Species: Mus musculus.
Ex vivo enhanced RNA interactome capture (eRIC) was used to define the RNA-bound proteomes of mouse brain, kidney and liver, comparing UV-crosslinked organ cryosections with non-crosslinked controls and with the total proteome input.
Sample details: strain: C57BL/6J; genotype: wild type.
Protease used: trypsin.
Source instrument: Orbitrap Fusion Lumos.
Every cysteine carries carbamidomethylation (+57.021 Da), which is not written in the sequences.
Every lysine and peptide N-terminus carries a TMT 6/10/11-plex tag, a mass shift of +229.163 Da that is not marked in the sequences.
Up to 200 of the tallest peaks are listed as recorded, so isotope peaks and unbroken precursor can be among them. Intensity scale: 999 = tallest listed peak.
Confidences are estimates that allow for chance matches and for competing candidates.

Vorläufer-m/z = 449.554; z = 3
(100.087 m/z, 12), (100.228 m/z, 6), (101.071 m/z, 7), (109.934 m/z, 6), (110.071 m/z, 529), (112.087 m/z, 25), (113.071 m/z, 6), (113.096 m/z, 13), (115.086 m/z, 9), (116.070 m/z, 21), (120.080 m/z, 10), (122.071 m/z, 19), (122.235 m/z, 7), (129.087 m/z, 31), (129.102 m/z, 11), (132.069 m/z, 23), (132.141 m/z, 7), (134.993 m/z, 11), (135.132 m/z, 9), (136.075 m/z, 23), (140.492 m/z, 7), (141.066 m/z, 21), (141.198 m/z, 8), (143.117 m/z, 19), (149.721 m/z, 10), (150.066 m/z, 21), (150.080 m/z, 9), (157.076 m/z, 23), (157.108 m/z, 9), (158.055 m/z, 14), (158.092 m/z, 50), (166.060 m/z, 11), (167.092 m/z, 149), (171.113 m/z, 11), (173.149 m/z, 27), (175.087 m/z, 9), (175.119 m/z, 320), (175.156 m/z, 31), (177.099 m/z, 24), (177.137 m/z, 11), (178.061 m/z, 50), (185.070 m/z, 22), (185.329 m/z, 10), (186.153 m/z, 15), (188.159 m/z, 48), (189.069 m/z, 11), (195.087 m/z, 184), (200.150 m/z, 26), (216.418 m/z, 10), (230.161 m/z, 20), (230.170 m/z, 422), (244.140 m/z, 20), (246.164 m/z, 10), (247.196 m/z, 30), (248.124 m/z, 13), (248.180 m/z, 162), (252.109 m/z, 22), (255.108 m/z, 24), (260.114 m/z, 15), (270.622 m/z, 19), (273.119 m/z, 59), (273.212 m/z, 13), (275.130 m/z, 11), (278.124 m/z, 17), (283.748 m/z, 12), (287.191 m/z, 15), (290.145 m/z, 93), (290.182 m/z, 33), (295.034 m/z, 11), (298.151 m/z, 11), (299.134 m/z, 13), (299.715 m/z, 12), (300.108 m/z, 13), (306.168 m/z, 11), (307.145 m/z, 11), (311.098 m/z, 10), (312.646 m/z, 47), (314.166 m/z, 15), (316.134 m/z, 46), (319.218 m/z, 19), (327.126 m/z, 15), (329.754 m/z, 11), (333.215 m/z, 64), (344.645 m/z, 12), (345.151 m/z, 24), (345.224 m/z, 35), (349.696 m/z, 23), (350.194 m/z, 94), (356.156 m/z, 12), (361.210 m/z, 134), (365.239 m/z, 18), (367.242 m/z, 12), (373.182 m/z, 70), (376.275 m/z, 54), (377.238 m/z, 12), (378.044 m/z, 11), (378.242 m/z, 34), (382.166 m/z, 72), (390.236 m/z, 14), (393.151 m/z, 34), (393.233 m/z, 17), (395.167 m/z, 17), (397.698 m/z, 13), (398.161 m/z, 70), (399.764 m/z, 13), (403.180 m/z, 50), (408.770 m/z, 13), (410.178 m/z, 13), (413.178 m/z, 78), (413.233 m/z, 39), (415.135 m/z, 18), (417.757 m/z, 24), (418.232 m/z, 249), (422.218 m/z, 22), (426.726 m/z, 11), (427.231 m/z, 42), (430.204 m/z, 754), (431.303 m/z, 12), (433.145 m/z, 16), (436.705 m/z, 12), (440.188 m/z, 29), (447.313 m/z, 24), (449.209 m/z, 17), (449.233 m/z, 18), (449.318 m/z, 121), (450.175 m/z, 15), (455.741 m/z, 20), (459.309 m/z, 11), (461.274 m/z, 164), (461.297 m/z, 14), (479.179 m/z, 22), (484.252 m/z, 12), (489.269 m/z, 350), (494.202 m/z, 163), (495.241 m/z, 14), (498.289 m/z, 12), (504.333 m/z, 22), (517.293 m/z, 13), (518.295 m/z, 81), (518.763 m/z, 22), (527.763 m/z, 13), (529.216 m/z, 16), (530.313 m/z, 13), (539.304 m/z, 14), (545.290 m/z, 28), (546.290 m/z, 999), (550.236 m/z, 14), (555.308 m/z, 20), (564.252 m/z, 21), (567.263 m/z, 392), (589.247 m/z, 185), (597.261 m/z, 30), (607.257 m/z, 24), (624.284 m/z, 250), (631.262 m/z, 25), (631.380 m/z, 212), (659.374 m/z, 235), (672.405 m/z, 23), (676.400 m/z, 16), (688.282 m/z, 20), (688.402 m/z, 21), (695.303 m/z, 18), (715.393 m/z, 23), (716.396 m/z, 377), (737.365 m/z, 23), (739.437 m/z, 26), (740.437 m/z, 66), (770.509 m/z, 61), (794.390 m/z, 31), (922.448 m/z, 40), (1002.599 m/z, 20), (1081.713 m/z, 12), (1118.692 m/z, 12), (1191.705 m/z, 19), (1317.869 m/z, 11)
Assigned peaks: 110.071 [imm H] | 112.087 [imm R-NH3] | 143.117 [internal-GL-CO] | 157.108 [y1-H2O] | 158.092 [y1-NH3] | 167.092 [internal-GH-CO] | 171.113 [internal-GL] | 175.119 [y1] | 195.087 [internal-GH] | 230.170 [intact tag] | 252.109 [internal-GHG] | 273.119 [y2-NH3] | 290.145 [y2] | 312.646 [y6-CH4SO²⁺] | 316.134 [y5²⁺] | 333.215 [a1] | 344.645 [y6²⁺] | 361.210 [b1] | 373.182 [y3-CH4SO] | 390.236 [a2] | 418.232 [b2] | 427.231 [b7²⁺] | 430.204 [y4-CH4SO] | 455.741 [b8²⁺] | 461.274 [a3] | 489.269 [b3] | 494.202 [y4] | 518.295 [a4] | 546.290 [b4] | 567.263 [y5-CH4SO] | 624.284 [y6-CH4SO] | 631.262 [y5] | 631.380 [a5] | 659.374 [b5] | 688.282 [y6] | 688.402 [a6] | 716.396 [b6] | 737.365 [y7-CH4SO] | 794.390 [y8-CH4SO] | 922.448 [y10-CH4SO]
Assignment: MGAGLGHGM(+15.99)DR
Confidence in the match: almost certain
Not ruled out: none in contention
PTMs: oxidation on M9 | Elemental formula: C51[13C]4H92N17[15N]O17S2 | Monoisotopic mass: 1345.6434 Da | Intensity explained: 68% | From protein: Heterogeneous nuclear ribonucleoprotein M (Hnrnpm, Q9D0E1) | Neutral mass: 1345.640 Da | Residues whose order the peaks leave open: none